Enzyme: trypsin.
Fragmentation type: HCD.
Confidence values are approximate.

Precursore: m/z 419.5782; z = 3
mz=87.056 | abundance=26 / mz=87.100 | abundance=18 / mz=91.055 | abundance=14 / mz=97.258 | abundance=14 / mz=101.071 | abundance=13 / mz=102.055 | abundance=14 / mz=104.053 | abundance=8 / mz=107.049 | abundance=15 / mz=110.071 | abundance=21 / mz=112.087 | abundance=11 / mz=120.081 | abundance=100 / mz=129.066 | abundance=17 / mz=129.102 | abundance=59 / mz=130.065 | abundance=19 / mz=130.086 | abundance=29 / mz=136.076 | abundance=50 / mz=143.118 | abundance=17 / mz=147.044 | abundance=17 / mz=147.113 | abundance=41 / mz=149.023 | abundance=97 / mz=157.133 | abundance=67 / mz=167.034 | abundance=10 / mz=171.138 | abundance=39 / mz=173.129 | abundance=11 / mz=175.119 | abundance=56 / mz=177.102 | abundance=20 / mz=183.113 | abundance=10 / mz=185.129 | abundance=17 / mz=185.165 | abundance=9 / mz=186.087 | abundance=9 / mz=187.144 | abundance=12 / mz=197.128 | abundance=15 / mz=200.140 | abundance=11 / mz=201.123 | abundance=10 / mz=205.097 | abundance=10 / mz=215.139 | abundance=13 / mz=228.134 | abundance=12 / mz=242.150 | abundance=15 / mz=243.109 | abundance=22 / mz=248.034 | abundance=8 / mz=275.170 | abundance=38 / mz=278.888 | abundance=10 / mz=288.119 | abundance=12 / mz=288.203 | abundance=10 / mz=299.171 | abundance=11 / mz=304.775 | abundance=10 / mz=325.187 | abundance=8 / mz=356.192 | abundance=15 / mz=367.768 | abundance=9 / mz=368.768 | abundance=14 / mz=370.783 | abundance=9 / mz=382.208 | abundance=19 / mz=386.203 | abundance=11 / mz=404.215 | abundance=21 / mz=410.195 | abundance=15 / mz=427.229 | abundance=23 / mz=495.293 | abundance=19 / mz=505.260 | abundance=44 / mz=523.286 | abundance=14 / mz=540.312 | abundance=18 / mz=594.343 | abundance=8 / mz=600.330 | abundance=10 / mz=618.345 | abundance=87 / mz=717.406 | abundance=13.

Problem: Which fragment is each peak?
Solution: 618.345 y6, 157.133 a2, 129.102 y1-H2O, 505.260 y5, 147.113 y1, 275.170 y3, 130.086 y1-NH3, 87.056 immonium N, 427.229 b5, 243.109 int. GAN, 404.215 y4, 540.312 b6, 185.129 b2, 356.192 int. LGAN, 242.150 b3, 523.286 b6-NH3, 102.055 immonium E, 717.406 y7, 288.119 int. TEG, 299.171 int. ANL, 200.140 y2-H2O, 386.203 y4-H2O, 201.123 y2-NH3, 600.330 y6-H2O

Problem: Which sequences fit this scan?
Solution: ALGANLVLTEGAK, probability 0.99

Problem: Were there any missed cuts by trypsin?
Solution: Missed cleavages: none.

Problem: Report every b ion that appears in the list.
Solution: b2, b3, b5 and b6.

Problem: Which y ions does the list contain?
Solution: y1, y3, y4, y5, y6 and y7.